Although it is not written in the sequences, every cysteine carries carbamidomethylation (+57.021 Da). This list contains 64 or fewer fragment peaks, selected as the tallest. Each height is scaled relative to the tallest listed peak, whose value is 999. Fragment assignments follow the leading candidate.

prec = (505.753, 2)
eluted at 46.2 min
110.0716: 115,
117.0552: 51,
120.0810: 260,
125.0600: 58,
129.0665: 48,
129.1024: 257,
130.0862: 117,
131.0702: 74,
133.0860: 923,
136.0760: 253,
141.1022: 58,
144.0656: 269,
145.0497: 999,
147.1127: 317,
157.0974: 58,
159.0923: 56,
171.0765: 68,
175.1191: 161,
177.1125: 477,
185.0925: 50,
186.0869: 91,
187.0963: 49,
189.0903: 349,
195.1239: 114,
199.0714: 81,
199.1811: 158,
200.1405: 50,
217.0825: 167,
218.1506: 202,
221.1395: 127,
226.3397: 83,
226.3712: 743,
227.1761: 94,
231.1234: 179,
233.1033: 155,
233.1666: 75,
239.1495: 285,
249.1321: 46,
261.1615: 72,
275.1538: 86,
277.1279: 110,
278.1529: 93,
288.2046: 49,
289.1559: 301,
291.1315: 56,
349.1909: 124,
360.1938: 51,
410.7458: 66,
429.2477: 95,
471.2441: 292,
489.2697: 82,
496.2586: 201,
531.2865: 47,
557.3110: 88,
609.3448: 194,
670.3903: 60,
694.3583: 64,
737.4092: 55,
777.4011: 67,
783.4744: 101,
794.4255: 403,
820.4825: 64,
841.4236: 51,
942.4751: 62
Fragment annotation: 147.1127 -> y(1) +K, 278.1529 -> y(2) +M, 349.1909 -> y(3) +A, 496.2586 -> y(4) +F, 609.3448 -> y(5) +I, 737.4092 -> y(6) +Q, 794.4255 -> y(7) +G, 217.0825 -> b(2) +DT, 129.1024 -> y(1)-H2O, 130.0862 -> y(1)-NH3, 777.4011 -> y(7)-NH3, 199.0714 -> b(2)-H2O, 189.0903 -> a(2), 120.0810 -> imm. F
Interpretation: DTGQIFAMK (secure)
Chemical formula: C44H71N11O14S | Calculated monoisotopic mass: 1009.4903 Da | Intensity explained: 25% | Bond coverage: 7 of 8 | Order not fixed by the main ion series: D1-T2

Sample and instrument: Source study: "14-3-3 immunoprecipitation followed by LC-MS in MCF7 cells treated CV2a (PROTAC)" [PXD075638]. The sample originates from Homo sapiens. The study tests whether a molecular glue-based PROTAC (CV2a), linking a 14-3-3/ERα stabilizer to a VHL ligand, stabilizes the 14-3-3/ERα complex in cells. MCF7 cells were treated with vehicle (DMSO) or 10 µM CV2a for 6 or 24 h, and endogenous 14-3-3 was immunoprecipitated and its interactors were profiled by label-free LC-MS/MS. Recorded for this sample: strain: MCF7; material: cells; extract: pan-14-3-3 immunoprecipitation. The protease here was trypsin. Spectra were acquired by HCD fragmentation; the instrument was Orbitrap Exploris 480.